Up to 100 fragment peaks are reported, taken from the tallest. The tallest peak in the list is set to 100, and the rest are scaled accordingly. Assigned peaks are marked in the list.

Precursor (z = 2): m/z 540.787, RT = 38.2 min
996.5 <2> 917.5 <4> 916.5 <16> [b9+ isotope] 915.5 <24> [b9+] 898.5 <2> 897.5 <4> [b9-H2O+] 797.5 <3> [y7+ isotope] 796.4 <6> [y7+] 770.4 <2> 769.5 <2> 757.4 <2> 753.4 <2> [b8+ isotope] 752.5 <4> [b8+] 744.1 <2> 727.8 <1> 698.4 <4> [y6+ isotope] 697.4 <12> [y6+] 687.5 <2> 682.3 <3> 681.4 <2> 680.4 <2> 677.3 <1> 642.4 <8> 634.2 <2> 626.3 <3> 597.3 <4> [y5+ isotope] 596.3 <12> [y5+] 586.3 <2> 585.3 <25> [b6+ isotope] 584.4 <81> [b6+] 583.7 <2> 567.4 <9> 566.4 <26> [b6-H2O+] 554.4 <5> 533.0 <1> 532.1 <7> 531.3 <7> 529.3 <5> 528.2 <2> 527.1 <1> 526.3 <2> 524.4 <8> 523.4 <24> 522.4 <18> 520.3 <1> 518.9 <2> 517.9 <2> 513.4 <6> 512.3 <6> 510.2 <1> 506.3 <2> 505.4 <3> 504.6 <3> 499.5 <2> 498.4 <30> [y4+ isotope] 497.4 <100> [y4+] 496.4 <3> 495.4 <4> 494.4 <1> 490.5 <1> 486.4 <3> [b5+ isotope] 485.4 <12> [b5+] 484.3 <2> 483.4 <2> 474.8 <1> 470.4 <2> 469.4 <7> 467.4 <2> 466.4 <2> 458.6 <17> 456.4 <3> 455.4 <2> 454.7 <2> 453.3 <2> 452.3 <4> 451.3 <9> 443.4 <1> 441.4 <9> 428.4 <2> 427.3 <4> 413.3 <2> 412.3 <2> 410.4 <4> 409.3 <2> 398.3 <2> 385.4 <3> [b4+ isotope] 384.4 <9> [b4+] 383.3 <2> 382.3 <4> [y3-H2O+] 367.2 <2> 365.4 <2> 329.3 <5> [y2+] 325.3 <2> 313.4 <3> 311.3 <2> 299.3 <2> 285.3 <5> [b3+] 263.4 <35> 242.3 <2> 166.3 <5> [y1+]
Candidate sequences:
* NAVVTVPAYF, very strong
PTMs: none; Molecular formula: C52H77N11O14; Cleavages seen: 6 of 9; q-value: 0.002; From protein: Heat shock cognate 71 kDa protein (HSPA8, P11142); Organism: Homo sapiens; Termini: one end was not made by the enzyme; Order not shown by the fragments: N1-V3, P7-A8

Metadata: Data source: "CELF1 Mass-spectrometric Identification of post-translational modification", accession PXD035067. Source species: Homo sapiens. Enzymatic digestion was performed using chymotrypsin. Note that the data were acquired on Orbitrap Fusion Lumos with CID fragmentation. MS2 resolution: low (0.5 m/z tolerance).